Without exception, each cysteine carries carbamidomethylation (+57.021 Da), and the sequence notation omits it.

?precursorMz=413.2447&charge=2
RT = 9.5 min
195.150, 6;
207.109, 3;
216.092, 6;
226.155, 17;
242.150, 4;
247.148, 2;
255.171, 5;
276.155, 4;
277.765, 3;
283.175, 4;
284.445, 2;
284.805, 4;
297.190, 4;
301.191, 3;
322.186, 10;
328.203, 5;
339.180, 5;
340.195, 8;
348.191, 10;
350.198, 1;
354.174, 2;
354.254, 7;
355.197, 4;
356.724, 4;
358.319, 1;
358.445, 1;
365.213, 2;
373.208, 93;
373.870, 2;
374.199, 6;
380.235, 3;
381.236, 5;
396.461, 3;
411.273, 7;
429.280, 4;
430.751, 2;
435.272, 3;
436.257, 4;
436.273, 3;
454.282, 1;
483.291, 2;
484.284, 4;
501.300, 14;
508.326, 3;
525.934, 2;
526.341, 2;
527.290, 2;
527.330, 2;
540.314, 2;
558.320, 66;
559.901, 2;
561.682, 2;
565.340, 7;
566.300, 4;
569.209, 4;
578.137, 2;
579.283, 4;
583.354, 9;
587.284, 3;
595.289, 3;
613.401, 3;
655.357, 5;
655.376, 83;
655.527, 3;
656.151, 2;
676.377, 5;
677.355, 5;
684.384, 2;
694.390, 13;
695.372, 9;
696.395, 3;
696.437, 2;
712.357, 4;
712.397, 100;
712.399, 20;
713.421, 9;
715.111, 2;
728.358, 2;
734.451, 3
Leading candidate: IGPGKPKE
Confidence: 99%
Close rivals: none found
Elemental formula: C37H64N10O11
Calculated monoisotopic mass: 824.4756 Da
Precursor mass error: -0.9 ppm
Matched intensity: 55%
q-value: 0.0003
From protein: Peptidyl-prolyl cis-trans isomerase (CCNA_03751, A0A0H3CFU0)
Organism: Caulobacter vibrioides
Order not shown by the fragments: K7-E8
Explained peaks:
* 373.208 = y3
* 655.376 = y6
* 558.320 = y5
* 712.399 = y7
* 226.155 = internal KP
* 501.300 = y4
* 694.390 = y7-18
* 348.191 = y7-17(2+)
* 695.372 = y7-17
* 340.195 = internal GPGK
* 411.273 = internal GKPK
* 276.155 = y2
* 242.150 = y4-18(2+)
* 355.197 = y3-18
* 283.175 = internal PGK
* 436.257 = b5-17
* 435.272 = b5-18
* 508.326 = internal PGKPK
* 483.291 = y4-18
* 540.314 = y5-18

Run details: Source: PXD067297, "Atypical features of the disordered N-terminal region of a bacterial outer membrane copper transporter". Sample: Caulobacter vibrioides NA1000. Digestion protease: trypsin. The instrument in this experiment was timsTOF Pro.